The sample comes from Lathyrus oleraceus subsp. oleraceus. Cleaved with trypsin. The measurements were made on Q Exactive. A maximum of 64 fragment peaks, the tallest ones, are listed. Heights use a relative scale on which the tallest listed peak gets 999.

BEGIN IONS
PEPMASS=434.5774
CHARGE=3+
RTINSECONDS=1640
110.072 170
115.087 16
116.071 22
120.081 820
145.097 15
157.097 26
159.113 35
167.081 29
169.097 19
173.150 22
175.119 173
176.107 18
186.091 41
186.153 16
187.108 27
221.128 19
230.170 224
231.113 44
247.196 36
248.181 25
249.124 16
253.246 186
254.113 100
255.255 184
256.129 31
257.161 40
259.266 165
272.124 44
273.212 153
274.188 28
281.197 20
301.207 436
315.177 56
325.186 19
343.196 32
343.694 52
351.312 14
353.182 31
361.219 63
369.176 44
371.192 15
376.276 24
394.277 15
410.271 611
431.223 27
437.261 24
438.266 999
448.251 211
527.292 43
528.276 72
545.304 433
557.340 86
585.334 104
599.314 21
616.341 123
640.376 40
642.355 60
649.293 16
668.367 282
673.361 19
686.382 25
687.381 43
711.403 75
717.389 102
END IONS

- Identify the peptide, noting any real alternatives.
  [+229.1629]-AHFTAPSSVR, probability 0.99

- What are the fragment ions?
  imm. H 110.07 | imm. F 120.08 | int(SV-CO) 159.11 | int(AP) 169.10 | y1 175.12 | int(SV) 187.11 | int(FT-CO) 221.13 | tag ion 230.17 | int(FT-H2O) 231.11 | int(FT) 249.12 | int(PSS-H2O) 254.11 | int(APS) 256.13 | y2-NH3 257.16 | int(PSS) 272.12 | a1 273.21 | y2 274.19 | b1 301.21 | b4^2 343.69 | y3 361.22 | int(PSSV) 371.19 | a2 410.27 | y4-NH3 431.22 | b2 438.27 | y4 448.25 | y5-H2O 527.29 | y5-NH3 528.28 | y5 545.30 | a3 557.34 | b3 585.33 | y6-NH3 599.31 | y6 616.34 | b4-H2O 668.37 | b4 686.38 | y7 717.39

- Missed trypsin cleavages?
  None.

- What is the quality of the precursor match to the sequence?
  Theoretical m/z 434.5770; mass error +1.0 ppm.

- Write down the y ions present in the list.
  y1, y2, y3, y4, y5, y6 and y7.

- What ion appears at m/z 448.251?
  The annotation at m/z 448.251 is y4, which stands for the last 4 residues (SSVR), charge 1+.